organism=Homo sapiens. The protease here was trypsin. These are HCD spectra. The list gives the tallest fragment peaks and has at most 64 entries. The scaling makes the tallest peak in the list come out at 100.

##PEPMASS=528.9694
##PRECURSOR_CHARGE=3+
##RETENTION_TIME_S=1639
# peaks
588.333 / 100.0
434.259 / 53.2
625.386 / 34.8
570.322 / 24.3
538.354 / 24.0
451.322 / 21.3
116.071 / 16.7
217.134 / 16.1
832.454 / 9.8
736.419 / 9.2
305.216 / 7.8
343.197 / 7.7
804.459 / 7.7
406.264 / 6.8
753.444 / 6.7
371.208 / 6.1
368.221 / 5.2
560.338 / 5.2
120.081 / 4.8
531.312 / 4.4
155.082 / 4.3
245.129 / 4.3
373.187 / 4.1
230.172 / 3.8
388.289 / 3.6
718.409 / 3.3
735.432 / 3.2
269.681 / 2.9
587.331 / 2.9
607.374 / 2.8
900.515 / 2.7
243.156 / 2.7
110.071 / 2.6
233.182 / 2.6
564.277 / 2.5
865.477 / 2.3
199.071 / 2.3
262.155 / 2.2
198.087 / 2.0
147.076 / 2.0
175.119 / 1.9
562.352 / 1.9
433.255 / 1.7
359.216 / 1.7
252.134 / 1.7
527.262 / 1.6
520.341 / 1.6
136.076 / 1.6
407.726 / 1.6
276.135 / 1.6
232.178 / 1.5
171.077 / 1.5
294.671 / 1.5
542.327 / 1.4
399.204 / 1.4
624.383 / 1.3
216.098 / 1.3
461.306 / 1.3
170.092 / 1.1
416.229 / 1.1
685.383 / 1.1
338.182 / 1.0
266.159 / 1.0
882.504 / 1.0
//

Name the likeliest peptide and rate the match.
(+304.21)-EPGPFQSSK(+304.21)
Match confidence: 0.99
Lower-ranked matches: none

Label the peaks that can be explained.
120.08 = imm. F, 155.08 = internal PG, 198.09 = internal QS-H2O, 216.10 = internal QS, 217.13 = internal PF-CO, 245.13 = internal PF, 252.13 = internal PGP, 269.68 = y2 2+, 276.14 = internal FQ, 305.22 = whole tag, 368.22 = y4-H2O 2+, 373.19 = internal PFQ, 399.20 = internal PGPF, 406.26 = a1, 434.26 = b1, 451.32 = y1, 520.34 = y2-H2O, 527.26 = internal PGPFQ, 531.31 = b2, 538.35 = y2, 560.34 = a3, 570.32 = b3-H2O, 588.33 = b3, 607.37 = y3-H2O, 625.39 = y3, 685.38 = b4, 735.43 = y4-H2O, 736.42 = y4-NH3, 753.44 = y4, 804.46 = a5, 832.45 = b5, 882.50 = y5-H2O, 900.52 = y5

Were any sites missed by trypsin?
Missed cleavages: none.

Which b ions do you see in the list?
b1, b2, b3, b4 and b5.

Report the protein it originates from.
Vacuolar protein-sorting-associated protein 36 (VPS36, Q86VN1), residues 94 to 102.